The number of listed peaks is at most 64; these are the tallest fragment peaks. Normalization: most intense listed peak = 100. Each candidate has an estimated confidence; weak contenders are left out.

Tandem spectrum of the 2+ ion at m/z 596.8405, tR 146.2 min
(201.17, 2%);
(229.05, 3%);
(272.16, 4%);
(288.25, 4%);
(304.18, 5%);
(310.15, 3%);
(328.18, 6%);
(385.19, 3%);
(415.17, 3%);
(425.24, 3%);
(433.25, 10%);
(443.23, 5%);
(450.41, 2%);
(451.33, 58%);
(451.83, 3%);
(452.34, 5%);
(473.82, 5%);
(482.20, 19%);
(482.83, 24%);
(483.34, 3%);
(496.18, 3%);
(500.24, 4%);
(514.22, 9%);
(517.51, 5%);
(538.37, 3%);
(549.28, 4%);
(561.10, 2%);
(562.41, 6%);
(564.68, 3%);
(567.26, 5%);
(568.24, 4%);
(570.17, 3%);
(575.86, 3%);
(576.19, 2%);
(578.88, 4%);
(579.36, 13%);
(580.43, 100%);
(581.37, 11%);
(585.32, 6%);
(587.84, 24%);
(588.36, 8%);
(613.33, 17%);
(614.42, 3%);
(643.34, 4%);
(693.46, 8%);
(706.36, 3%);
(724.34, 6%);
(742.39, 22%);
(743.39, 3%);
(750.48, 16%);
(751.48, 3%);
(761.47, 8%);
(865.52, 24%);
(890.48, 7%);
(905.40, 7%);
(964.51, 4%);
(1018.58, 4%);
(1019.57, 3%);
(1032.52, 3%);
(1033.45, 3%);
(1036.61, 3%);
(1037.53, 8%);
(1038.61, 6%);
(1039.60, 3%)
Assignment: EVVDGLEK[TMTpro], probability 99%
Explained intensity: 70% | Cleavages seen: 6 of 7 | Source protein: Catechol O-methyltransferase (COMT, P21964) | Residues: 252-259 | Precursor neutral mass: 1191.666 Da
Matched peaks:
m/z 580.43: y2
m/z 451.33: y1
m/z 865.52: y5
m/z 482.83: y6++
m/z 587.84: precursor-H2O++
m/z 742.39: b7
m/z 482.20: b5-H2O
m/z 613.33: b6
m/z 750.48: y4
m/z 581.37: y2 isotope
m/z 433.25: y5++ or y1-H2O
m/z 693.46: y3
m/z 328.18: b3
m/z 562.41: y2-H2O
m/z 724.34: b7-H2O
m/z 585.32: a6
m/z 443.23: b4
m/z 964.51: y6
m/z 500.24: b5
m/z 229.05: b2
m/z 425.24: b4-H2O
m/z 614.42: b6 isotope
m/z 743.39: b7 isotope
m/z 310.15: b3-H2O
m/z 751.48: y4 isotope
m/z 201.17: a2

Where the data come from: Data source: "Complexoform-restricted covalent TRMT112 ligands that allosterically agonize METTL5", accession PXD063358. Sample species: Homo sapiens. Recorded for this sample: strain: Ramos; material: cells; extract: streptavidin enrichment of probe-labelled proteins (protein-directed ABPP); method: TMT multiplex, MS3, Orbitrap; multiplexed conditions: DMSO or competitors FWG-1A, FWG-1B, FWG-2A, FWG-2B (50 µM, 3 h) followed by alkyne probes FWG-3A, FWG-3B, FWG-4A, FWG-4B (10 µM, 1 h); fraction: 02. Protein digestion was performed with trypsin. The fragmentation method was CID. Fragment masses are of low resolution, good to about 0.5 m/z.